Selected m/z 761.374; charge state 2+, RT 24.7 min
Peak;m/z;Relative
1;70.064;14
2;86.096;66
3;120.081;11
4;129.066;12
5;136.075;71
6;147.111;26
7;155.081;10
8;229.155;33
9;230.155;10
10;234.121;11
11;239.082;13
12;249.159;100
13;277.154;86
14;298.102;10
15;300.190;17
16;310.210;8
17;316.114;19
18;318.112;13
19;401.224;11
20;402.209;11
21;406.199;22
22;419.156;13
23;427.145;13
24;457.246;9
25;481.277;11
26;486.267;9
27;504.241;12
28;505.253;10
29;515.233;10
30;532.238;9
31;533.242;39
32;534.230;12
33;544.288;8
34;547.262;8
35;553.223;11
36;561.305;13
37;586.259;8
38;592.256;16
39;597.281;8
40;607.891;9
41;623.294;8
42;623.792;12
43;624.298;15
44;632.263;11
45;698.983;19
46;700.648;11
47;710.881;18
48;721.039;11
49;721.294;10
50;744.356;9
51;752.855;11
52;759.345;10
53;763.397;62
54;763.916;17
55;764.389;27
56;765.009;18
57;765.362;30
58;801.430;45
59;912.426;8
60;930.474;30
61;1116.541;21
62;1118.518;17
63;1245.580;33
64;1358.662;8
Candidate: YLEGEEPDIDTLK (90%)
Modified residues: none
Calculated mass: 1520.7246 Da
Bonds covered: 6 of 12
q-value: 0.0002
Observed mass: 1520.733 Da
Stretches of unproven order: G4-E5, P7-L12
Peak assignments:
147.111,y1+
801.430,y7+
401.224,y7++
930.474,y8+
1116.541,y10+
1245.580,y11+
623.294,y11++
1358.662,y12+
277.154,b2+
406.199,b3+
592.256,b5+
721.294,b6+
249.159,a2+
752.855,p-NH3++
298.102,internal-EGE-H2O
316.114,internal-EGE
70.064,Imm-P
86.096,Imm-L/I
136.075,Imm-Y
623.792,y11++ isotope
624.298,y11++ 2nd isotope

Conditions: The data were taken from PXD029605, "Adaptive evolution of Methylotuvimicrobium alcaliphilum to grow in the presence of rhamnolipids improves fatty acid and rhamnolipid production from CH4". Derived from Methylotuvimicrobium alcaliphilum 20Z. Conditions of this sample: material: cells; medium: Pi medium with methane. Enzyme used for proteolysis: trypsin. Instrument of acquisition: 6550 iFunnel Q-TOF LC/MS.